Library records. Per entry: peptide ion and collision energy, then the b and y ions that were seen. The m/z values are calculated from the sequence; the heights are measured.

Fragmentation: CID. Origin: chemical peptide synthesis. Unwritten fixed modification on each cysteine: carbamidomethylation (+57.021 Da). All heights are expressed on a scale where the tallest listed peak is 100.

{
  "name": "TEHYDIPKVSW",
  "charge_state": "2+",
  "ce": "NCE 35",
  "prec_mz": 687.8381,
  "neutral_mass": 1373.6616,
  "mz": [205.097, 231.098, 292.129, 308.676, 365.218, 368.156, 380.169, 391.198, 428.695, 492.743, 504.263, 519.293, 531.220, 542.277, 572.793, 585.793, 616.345, 637.314, 646.247, 729.429, 759.331, 844.456, 856.384, 984.479, 1007.520, 1083.547, 1144.579, 1170.579, 1273.621],
  "intensity": [2, 1, 11, 1, 1, 13, 1, 2, 1, 1, 1, 3, 8, 11, 100, 14, 42, 2, 16, 14, 42, 17, 2, 4, 19, 8, 2, 3, 1],
  "label": ["y1", "b2", "y2", "y5 2+", "y6 2+", "b3", "b6 2+", "y3", "b7 2+", "b8 2+", "y8 2+", "y4", "b4", "b9 2+", "y9 2+", "b10 2+", "y5", "y10 2+", "b5", "y6", "b6", "y7", "b7", "b8", "y8", "b9", "y9", "b10", "y10"]
}

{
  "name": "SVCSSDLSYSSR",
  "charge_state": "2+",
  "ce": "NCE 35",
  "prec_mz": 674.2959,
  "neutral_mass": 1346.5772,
  "mz": [262.151, 347.138, 349.183, 414.198, 434.170, 501.230, 512.246, 521.202, 581.246, 599.278, 630.780, 636.229, 712.362, 749.313, 827.389, 836.345, 914.421, 999.409, 1001.453, 1086.441, 1161.484, 1173.473],
  "intensity": [2, 6, 11, 1, 1, 1, 14, 1, 100, 23, 1, 5, 8, 7, 10, 6, 11, 4, 22, 2, 14, 1],
  "label": ["y2", "b3", "y3", "y7 2+", "b4", "y9 2+", "y4", "b5", "y10 2+", "y5", "y11 2+", "b6", "y6", "b7", "y7", "b8", "y8", "b9", "y9", "b10", "y10", "b11"]
}

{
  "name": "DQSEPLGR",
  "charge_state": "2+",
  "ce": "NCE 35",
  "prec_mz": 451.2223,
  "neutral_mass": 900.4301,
  "mz": [175.119, 221.642, 232.140, 244.093, 286.164, 329.680, 331.125, 345.224, 393.709, 442.277, 460.167, 557.220, 571.320, 658.352, 670.304, 727.326, 786.410],
  "intensity": [1, 1, 3, 24, 1, 1, 4, 1, 1, 100, 3, 1, 9, 48, 1, 1, 1],
  "label": ["y1", "y4 2+", "y2", "b2", "y5 2+", "y6 2+", "b3", "y3", "y7 2+", "y4", "b4", "b5", "y5", "y6", "b6", "b7", "y7"]
}

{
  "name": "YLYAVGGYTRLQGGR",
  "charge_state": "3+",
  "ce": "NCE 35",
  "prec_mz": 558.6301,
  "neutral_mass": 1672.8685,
  "mz": [175.119, 209.114, 232.140, 265.656, 277.155, 289.162, 343.706, 394.230, 417.220, 440.218, 475.762, 504.273, 511.255, 530.305, 532.783, 572.793, 582.318, 610.324, 617.836, 629.335, 667.345, 686.406, 693.364, 699.368, 721.875, 724.366, 750.386, 755.910, 787.453, 887.430, 988.477, 1144.579, 1397.728],
  "intensity": [1, 1, 1, 1, 9, 1, 1, 1, 1, 4, 1, 5, 4, 1, 25, 1, 14, 7, 13, 1, 2, 1, 1, 100, 1, 2, 1, 4, 1, 1, 1, 1, 1],
  "label": ["y1", "y4 2+", "y2", "y5 2+", "b2", "y3", "y6 2+", "y7 2+", "y4", "b3", "y8 2+", "y9 2+", "b4", "y5", "y10 2+", "b10 2+", "y11 2+", "b5", "y12 2+", "b11 2+", "b6", "y6", "b12 2+", "y13 2+", "b13 2+", "b7", "b14 2+", "y14 2+", "y7", "b8", "b9", "b10", "y13"]
}

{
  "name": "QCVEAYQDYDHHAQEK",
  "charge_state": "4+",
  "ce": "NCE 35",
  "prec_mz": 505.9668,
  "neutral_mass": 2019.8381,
  "mz": [147.113, 204.775, 238.129, 276.155, 288.803, 289.096, 306.659, 343.158, 375.188, 381.500, 388.165, 404.214, 424.186, 432.702, 475.251, 478.541, 514.233, 516.205, 517.208, 545.234, 571.747, 578.257, 582.571, 588.245, 612.310, 625.585, 631.600, 635.776, 705.275, 717.308, 749.369, 751.308, 752.826, 809.323, 817.348, 864.396, 866.882, 879.367, 994.393, 1027.459],
  "intensity": [1, 1, 1, 1, 2, 2, 1, 5, 11, 3, 2, 1, 23, 4, 3, 46, 14, 1, 6, 21, 100, 61, 1, 46, 2, 5, 4, 58, 1, 10, 2, 9, 16, 1, 3, 1, 1, 1, 1, 1],
  "label": ["y1", "y5 3+", "y4 2+", "y2", "y7 3+", "b2", "y5 2+", "y8 3+", "y6 2+", "y9 3+", "b3", "y3", "y10 3+", "y7 2+", "y4", "y11 3+", "y8 2+", "b12 3+", "b4", "y13 3+", "y9 2+", "y14 3+", "b14 3+", "b5", "y5", "b15 3+", "y15 3+", "y10 2+", "b11 2+", "y11 2+", "y6", "b6", "y12 2+", "b13 2+", "y13 2+", "y7", "y14 2+", "b7", "b8", "y8"]
}

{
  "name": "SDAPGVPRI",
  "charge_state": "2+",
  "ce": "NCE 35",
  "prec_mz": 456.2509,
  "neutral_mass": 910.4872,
  "mz": [132.102, 203.066, 271.176, 274.103, 288.203, 319.703, 355.221, 371.156, 385.256, 390.704, 428.178, 484.324, 527.246, 541.346, 624.299, 638.398, 709.436, 780.400, 824.462],
  "intensity": [1, 10, 1, 21, 1, 100, 44, 3, 50, 1, 2, 2, 22, 10, 1, 49, 5, 1, 1],
  "label": ["y1", "b2", "y5 2+", "b3", "y2", "y6 2+", "y7 2+", "b4", "y3", "b8 2+", "b5", "y4", "b6", "y5", "b7", "y6", "y7", "b8", "y8"]
}

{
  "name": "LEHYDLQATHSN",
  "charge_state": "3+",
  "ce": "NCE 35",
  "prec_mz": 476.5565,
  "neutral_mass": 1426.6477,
  "mz": [190.600, 220.093, 229.603, 243.134, 265.122, 272.132, 329.151, 329.645, 357.152, 380.193, 385.693, 386.187, 443.207, 450.217, 458.199, 485.735, 524.738, 529.237, 536.259, 543.256, 593.268, 604.788, 648.304, 657.295, 657.789, 658.283, 770.379, 771.367, 885.406, 899.426, 970.463, 1071.510],
  "intensity": [1, 2, 1, 1, 7, 1, 12, 9, 4, 2, 6, 23, 1, 98, 31, 16, 1, 100, 3, 2, 1, 4, 10, 15, 15, 24, 4, 25, 1, 5, 1, 1],
  "label": ["b3 2+", "y2", "y4 2+", "b2", "y5 2+", "b4 2+", "y6 2+", "b5 2+", "y3", "b3", "y7 2+", "b6 2+", "y8 2+", "b7 2+", "y4", "b8 2+", "y9 2+", "y5", "b9 2+", "b4", "y10 2+", "b10 2+", "b11 2+", "y6", "y11 2+", "b5", "y7", "b6", "y8", "b7", "b8", "b9"]
}

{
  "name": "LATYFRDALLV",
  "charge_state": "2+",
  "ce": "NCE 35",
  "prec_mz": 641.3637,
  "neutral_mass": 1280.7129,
  "mz": [185.128, 231.170, 286.176, 344.254, 376.708, 415.292, 417.248, 434.222, 449.239, 469.740, 498.779, 526.282, 530.318, 549.303, 582.824, 584.822, 596.308, 686.420, 752.409, 833.488, 867.436, 938.473, 996.551, 1051.557, 1097.599, 1164.641, 1168.636],
  "intensity": [1, 10, 2, 2, 1, 3, 1, 1, 1, 2, 1, 49, 1, 9, 100, 1, 2, 4, 5, 9, 4, 13, 5, 73, 7, 6, 1],
  "label": ["b2", "y2", "b3", "y3", "b6 2+", "y4", "y7 2+", "b7 2+", "b4", "b8 2+", "y8 2+", "b9 2+", "y5", "y9 2+", "b10 2+", "y10 2+", "b5", "y6", "b6", "y7", "b7", "b8", "y8", "b9", "y9", "b10", "y10"]
}

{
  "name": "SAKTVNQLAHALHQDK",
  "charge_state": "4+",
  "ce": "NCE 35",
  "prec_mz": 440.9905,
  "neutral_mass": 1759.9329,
  "mz": [144.089, 147.113, 159.076, 176.424, 194.613, 214.119, 237.798, 244.147, 262.140, 264.132, 283.484, 287.171, 301.169, 307.163, 320.674, 344.858, 350.861, 356.193, 365.198, 387.544, 388.219, 390.198, 412.235, 421.740, 424.722, 425.558, 457.259, 457.921, 460.241, 487.287, 492.264, 500.607, 516.783, 525.788, 527.257, 534.962, 538.950, 558.641, 561.307, 580.812, 601.330, 617.849, 637.834, 640.341, 686.378, 687.368, 711.378, 729.389, 737.892, 750.408, 801.939, 807.921, 837.458, 842.473, 848.437, 913.510, 919.474],
  "intensity": [1, 3, 7, 1, 1, 1, 1, 2, 2, 2, 3, 3, 10, 4, 1, 7, 3, 13, 16, 3, 4, 7, 1, 14, 25, 16, 1, 4, 100, 9, 4, 3, 41, 2, 8, 70, 19, 9, 5, 20, 6, 4, 7, 3, 1, 1, 9, 16, 6, 1, 1, 1, 1, 1, 1, 1, 1],
  "label": ["b3 2+", "y1", "b2", "y4 3+", "b4 2+", "y5 3+", "y6 3+", "b5 2+", "y2", "y4 2+", "y7 3+", "b3", "b6 2+", "y8 3+", "y5 2+", "y9 3+", "b10 3+", "y6 2+", "b7 2+", "y10 3+", "b4", "y3", "b12 3+", "b8 2+", "y7 2+", "y11 3+", "b9 2+", "b13 3+", "y8 2+", "b5", "y13 3+", "b14 3+", "y9 2+", "b10 2+", "y4", "y14 3+", "b15 3+", "y15 3+", "b11 2+", "y10 2+", "b6", "b12 2+", "y11 2+", "y5", "b13 2+", "y12 2+", "y6", "b7", "y13 2+", "b14 2+", "y14 2+", "b15 2+", "y15 2+", "b8", "y7", "b9", "y8"]
}

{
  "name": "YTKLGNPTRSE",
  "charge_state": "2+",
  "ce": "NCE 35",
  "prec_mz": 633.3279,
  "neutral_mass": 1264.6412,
  "mz": [235.092, 265.118, 282.163, 295.151, 339.184, 352.172, 380.683, 391.194, 393.213, 437.225, 438.235, 492.241, 501.272, 506.297, 516.285, 551.796, 559.801, 563.319, 589.294, 677.362, 703.337, 760.358, 774.414, 873.442, 875.462, 1001.537, 1031.563, 1102.585, 1118.595],
  "intensity": [1, 3, 1, 1, 1, 1, 1, 3, 7, 1, 1, 7, 69, 29, 13, 18, 6, 6, 52, 15, 17, 100, 1, 65, 4, 10, 1, 1, 1],
  "label": ["y2", "b2", "b5 2+", "y5 2+", "b6 2+", "y6 2+", "y7 2+", "y3", "b3", "y8 2+", "b8 2+", "y4", "y9 2+", "b4", "b9 2+", "y10 2+", "b10 2+", "b5", "y5", "b6", "y6", "y7", "b7", "y8", "b8", "y9", "b9", "y10", "b10"]
}

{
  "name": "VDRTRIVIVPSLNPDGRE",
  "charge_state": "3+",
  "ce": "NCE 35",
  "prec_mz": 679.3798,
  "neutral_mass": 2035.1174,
  "mz": [215.103, 287.135, 304.162, 314.680, 344.156, 361.183, 371.204, 371.222, 420.756, 444.215, 472.251, 476.210, 477.298, 492.741, 526.832, 542.275, 573.263, 575.359, 618.875, 628.353, 648.351, 687.306, 704.893, 732.438, 741.437, 780.965, 782.944, 800.390, 833.468, 838.478, 840.505, 866.989, 887.422, 911.518, 945.039, 953.589, 984.474, 1052.657, 1083.543, 1149.710, 1196.627, 1236.742, 1295.695, 1349.826, 1408.779, 1463.869],
  "intensity": [1, 2, 1, 3, 1, 28, 2, 2, 4, 1, 1, 1, 11, 4, 16, 1, 6, 1, 3, 1, 1, 2, 1, 17, 2, 2, 1, 2, 4, 100, 6, 3, 13, 1, 9, 2, 19, 2, 2, 1, 1, 1, 2, 1, 1, 1],
  "label": ["b2", "y5 2+", "y2", "b5 2+", "y6 2+", "y3", "b3", "b6 2+", "b7 2+", "y8 2+", "b4", "y4", "b8 2+", "y9 2+", "b9 2+", "y10 2+", "y5", "b10 2+", "b11 2+", "b5", "y12 2+", "y6", "y13 2+", "b13 2+", "b6", "b14 2+", "y14 2+", "y7", "y15 2+", "b15 2+", "b7", "b16 2+", "y8", "y16 2+", "b17 2+", "b8", "y9", "b9", "y10", "b10", "y11", "b11", "y12", "b12", "y13", "b13"]
}